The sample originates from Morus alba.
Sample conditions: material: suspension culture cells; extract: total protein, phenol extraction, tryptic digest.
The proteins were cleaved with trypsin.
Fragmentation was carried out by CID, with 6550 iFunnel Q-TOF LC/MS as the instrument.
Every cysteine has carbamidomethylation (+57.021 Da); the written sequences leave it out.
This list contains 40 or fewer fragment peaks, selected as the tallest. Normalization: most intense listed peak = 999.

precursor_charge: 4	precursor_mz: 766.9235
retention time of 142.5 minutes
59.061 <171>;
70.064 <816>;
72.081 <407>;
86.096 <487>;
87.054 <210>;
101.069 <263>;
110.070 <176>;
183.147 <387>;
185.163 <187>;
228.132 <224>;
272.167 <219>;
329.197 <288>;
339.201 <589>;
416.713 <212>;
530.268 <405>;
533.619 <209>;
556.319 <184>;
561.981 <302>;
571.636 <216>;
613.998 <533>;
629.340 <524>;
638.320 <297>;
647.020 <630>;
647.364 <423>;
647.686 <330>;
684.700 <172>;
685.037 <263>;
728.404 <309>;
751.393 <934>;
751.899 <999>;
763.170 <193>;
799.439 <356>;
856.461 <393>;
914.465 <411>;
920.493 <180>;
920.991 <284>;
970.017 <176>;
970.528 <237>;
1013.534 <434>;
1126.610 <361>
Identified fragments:
751.899	b13^2 iso1
751.393	b13^2
70.064	immonium P
647.020	b17^3
339.201	int(PIQ)
613.998	b16^3
629.340	y6
86.096	immonium L/I
1013.534	y10
914.465	y9
72.081	immonium V
530.268	y5
856.461	b15^2
1126.610	y11
799.439	y8
728.404	y7
329.197	y3
920.991	b16^2 iso1
101.069	immonium Q
970.528	b17^2 iso1
228.132	int(LN)
272.167	y2
416.713	b7^2
87.054	immonium N
533.619	b14^3
920.493	b16^2
110.070	immonium H
970.017	b17^2
Top hit: HAMEIIHLLTDLNPIQVIVDAVVNSGPR (confident, 99%)
PTMs: none
Precursor error: +3.6 ppm
Explained intensity: 78%
Precursor neutral mass: 3063.665 Da
Residues whose order the peaks leave open: H1-H7, L8-N13, N24-S25, P27-R28